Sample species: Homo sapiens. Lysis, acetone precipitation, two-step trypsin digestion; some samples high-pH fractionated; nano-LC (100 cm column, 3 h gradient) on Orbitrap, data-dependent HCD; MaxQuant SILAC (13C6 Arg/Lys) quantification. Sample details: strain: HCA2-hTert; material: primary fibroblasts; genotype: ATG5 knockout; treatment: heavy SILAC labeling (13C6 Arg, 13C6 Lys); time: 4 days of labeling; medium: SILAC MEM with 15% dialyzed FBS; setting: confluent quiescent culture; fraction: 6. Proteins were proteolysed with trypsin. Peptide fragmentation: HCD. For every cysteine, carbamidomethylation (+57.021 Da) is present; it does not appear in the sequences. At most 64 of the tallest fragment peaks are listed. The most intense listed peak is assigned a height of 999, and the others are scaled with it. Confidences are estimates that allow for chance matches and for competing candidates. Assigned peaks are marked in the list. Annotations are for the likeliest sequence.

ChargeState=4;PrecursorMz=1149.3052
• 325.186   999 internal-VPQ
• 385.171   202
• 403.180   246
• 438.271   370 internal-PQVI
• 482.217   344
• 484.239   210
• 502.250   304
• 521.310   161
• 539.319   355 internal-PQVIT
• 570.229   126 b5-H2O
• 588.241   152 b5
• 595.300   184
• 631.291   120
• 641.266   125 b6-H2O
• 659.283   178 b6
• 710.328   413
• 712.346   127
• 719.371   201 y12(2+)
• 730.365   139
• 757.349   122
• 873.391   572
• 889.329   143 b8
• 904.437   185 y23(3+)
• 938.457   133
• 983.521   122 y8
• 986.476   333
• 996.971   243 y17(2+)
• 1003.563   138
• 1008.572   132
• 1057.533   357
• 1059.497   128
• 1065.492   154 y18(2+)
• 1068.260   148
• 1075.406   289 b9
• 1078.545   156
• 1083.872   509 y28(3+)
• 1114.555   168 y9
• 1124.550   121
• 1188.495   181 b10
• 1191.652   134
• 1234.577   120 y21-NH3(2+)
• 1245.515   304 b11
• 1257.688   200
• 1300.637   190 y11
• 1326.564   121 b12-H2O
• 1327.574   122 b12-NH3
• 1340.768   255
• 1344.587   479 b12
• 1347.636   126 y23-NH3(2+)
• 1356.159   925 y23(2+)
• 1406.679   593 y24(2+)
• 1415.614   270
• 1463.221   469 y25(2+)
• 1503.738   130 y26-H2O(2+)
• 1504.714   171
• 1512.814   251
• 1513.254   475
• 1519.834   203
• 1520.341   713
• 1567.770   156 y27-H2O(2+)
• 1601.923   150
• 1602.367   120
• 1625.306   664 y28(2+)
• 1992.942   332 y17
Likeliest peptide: EAMQQADDWLGVPQVITPEEIIHPDVDEHSVMTYLSQFPK selected as M+1
Estimated confidence: good, 90%
Modifications: none
Elemental formula: C205H310N50O66S2
Calculated monoisotopic mass: 4592.1880 Da
Explained intensity: 54%
Protein match: Filamin-B (FLNB, O75369)
Organism: Homo sapiens
Observed mass: 4593.192 Da (M+1 peak)